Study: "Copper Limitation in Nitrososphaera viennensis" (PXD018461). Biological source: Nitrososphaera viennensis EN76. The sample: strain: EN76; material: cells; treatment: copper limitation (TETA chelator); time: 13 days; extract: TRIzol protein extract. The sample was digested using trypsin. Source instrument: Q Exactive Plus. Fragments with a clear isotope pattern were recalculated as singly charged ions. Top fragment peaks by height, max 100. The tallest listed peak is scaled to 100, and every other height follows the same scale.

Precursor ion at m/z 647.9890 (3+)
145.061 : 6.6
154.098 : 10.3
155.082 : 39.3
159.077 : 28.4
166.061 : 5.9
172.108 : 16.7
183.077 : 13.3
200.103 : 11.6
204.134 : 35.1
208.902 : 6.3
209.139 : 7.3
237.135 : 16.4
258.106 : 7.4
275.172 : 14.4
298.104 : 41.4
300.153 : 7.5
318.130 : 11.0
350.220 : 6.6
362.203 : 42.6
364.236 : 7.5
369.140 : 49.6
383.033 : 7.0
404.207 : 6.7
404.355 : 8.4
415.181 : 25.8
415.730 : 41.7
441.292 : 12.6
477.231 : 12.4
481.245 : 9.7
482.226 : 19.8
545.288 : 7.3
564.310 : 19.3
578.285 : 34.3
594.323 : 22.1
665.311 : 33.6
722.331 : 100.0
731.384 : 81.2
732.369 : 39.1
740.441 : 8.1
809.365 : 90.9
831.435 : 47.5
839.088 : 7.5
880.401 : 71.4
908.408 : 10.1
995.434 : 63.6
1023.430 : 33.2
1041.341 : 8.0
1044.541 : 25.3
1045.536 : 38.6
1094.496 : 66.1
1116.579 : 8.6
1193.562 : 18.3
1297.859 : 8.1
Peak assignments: 145.061 internal SG; 159.077 internal AS; 172.108 a2; 183.077 b2-NH3; 200.103 b2; 204.134 y2; 209.139 internal HV-CO; 237.135 internal HV; 258.106 internal ADA; 275.172 y3; 298.104 b3-NH3; 300.153 internal DAL; 350.220 internal IHV; 362.203 y4; 364.236 internal LIH; 369.140 b4-NH3; 415.730 b8-H2O²⁺; 477.231 y5; 481.245 b5-H2O; 482.226 b5-NH3; 594.323 b6-H2O; 665.311 y7; 722.331 y8; 731.384 b7-H2O; 732.369 b7-NH3; 809.365 y9; 831.435 b8-NH3; 880.401 y10; 995.434 y11; 1044.541 b10-H2O; 1045.536 b10-NH3; 1094.496 y12; 1116.579 b11-NH3; 1193.562 y13
Ranked matches:
- QADALIHVVDASGSTDSAGK - high
Modified residues: none; Chemical formula: C80H132N24O32; Calculated monoisotopic mass: 1940.9439 Da; Intensity explained: 80%; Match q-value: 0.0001; Species: Nitrososphaera viennensis; Observed mass: 1940.945 Da